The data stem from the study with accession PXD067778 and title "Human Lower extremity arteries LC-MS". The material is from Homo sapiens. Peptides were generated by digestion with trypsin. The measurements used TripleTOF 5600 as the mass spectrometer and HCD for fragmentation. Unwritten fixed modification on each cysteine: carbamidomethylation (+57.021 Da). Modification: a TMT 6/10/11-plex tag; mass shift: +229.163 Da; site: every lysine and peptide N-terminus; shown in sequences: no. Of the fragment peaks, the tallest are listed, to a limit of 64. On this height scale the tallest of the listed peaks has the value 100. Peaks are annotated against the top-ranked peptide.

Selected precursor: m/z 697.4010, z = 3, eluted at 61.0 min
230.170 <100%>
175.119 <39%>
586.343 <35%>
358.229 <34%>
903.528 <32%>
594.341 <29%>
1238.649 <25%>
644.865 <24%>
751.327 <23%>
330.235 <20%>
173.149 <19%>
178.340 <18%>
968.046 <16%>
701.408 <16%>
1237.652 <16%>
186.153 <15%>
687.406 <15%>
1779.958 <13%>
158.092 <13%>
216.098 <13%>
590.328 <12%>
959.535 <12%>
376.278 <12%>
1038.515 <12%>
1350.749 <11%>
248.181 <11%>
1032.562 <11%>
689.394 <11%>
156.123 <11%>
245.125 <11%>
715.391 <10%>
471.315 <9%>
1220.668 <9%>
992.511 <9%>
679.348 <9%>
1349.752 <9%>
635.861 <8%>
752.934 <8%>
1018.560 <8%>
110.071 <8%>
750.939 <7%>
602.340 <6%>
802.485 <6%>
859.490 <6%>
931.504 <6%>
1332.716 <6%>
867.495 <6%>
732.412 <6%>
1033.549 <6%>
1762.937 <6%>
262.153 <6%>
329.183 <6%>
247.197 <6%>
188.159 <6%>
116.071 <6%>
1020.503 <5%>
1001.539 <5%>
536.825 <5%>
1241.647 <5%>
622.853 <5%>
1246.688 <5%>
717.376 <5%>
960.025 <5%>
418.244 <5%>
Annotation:
y1-17 158.092
y1 175.119
int SQ 216.098
cleaved tag 230.170
y2-17 245.125
y2 262.153
int SQL 329.183
a1 330.235
b1 358.229
b2 471.315
b5^2 536.825
b3 586.343
y5 590.328
b6^2 594.341
int DEK 602.340
b7-18^2 635.861
b7^2 644.865
y6 689.394
b8^2 701.408
b4 715.391
b9^2 750.939
y11^2 752.934
y7 802.485
y8 903.528
y9-17 1001.539
y9 1018.560
Possible peptides:
  QLDEKDTLVSQLSR (confidence 99%)
Monoisotopic mass: 2089.1785 Da; Error: +1.3 ppm; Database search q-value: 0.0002; From protein: Myosin-1 (MYH1, P12882); Taxon: Homo sapiens; Measured neutral mass: 2089.181 Da; Order not shown by the fragments: S10-L12